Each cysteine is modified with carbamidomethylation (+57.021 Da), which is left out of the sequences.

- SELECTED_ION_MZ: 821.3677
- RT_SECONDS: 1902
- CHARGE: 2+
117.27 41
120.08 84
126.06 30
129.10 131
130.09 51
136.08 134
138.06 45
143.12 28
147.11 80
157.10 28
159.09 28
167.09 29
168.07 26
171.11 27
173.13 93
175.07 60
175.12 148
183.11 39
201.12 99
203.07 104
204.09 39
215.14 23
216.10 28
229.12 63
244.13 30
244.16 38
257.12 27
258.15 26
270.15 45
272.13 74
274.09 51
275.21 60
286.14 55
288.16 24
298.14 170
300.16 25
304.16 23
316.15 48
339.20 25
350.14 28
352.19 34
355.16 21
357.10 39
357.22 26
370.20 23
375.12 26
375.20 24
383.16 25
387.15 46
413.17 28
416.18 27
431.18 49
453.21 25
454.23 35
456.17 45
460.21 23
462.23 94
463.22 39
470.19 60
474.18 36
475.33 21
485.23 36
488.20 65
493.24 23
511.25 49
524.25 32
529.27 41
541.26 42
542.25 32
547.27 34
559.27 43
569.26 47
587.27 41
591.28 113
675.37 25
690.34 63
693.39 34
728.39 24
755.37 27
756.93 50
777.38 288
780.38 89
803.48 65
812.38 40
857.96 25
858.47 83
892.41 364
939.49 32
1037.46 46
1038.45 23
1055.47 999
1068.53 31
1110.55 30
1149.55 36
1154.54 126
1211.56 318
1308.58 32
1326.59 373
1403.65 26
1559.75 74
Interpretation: DSIDGVYDSVESAER (prob. 0.99)
Mods: none
Theoretical neutral mass: 1640.7166 Da
Explained intensity: 66%
Backbone bonds with an ion: 13 of 14
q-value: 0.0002
Protein: CD109 antigen (CD109, A0A3Q2H3X2)
Measured neutral mass: 1640.721 Da
Residues the ladder does not order: D1-S2
Annotated peaks: 1055.47 = y9; 1326.59 = y12; 892.41 = y8; 1211.56 = y11; 777.38 = y7; 298.14 = b3-H2O; 175.12 = y1; 136.08 = imm Y; 129.10 = int. GV-CO; 1154.54 = y10; 591.28 = y5; 203.07 = b2; 201.12 = int. SI; 462.23 = y4; 173.13 = int. SI-CO; 272.13 = int. DGV; 488.20 = b5; 229.12 = int. ID; 690.34 = y6; 175.07 = a2; 470.19 = b5-H2O; 286.14 = int. IDG; 431.18 = b4; 316.15 = b3; 569.26 = b6-H2O; 1037.46 = y9-H2O; 559.27 = a6; 587.27 = b6; 183.11 = int. SI-H2O; 1308.58 = y12-H2O; 413.17 = b4-H2O; 157.10 = int. GV; 375.20 = y3; 288.16 = a3; 1038.45 = y9-NH3; 460.21 = a5; 304.16 = y2

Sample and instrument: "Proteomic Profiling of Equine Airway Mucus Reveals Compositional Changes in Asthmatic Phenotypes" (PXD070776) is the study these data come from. This one is from Equus caballus. Sample conditions: material: airway mucus from bronchoalveolar lavage fluid; extract: Alcian Blue precipitated mucus pellet, FASP tryptic digest. Cleaved with trypsin. Setup: Q Exactive HF, HCD.